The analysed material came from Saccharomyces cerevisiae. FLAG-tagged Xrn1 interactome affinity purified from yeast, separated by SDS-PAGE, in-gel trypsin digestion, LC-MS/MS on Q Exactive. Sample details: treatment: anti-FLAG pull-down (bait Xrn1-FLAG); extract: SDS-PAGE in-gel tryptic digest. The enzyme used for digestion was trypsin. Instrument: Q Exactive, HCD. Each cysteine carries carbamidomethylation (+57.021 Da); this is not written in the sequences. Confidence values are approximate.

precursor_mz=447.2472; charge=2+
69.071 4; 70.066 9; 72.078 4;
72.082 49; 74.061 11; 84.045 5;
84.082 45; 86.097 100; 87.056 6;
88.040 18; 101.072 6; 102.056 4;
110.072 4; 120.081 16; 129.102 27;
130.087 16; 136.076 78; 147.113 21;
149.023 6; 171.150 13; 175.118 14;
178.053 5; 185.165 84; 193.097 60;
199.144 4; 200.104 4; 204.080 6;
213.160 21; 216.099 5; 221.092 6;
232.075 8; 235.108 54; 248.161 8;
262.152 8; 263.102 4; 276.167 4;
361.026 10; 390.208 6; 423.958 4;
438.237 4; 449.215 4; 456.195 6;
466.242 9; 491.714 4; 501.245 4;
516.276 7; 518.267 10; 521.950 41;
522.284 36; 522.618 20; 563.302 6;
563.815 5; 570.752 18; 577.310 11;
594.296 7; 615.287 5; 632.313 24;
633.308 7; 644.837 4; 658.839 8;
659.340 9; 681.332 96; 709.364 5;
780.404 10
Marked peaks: {"y1": 175.118, "y3": 466.242, "y4": 594.296, "y5": 681.332, "y6": 780.404, "b2": 213.160, "y3-NH3": 449.215, "a2": 185.165, "prec-H2O++": 438.237, "internal SQ": 216.099, "Imm-V": 72.082, "Imm-Q-NH3": 84.045, "Imm-L/I": 86.097, "Imm-Q": 101.072, "Imm-Y": 136.076}
Proposed sequence: IVSQYQR
How sure: 0.98
Also possible: n/a
Mods: none; Molecular formula: C39H64N12O12; Mass error: +3.6 ppm; Protein: Nucleolar complex protein 14 (NOP14, Q99207); Protein positions: 549-555; Organism: Saccharomyces cerevisiae; Observed mass: 892.480 Da; Order not shown by the fragments: Y5-Q6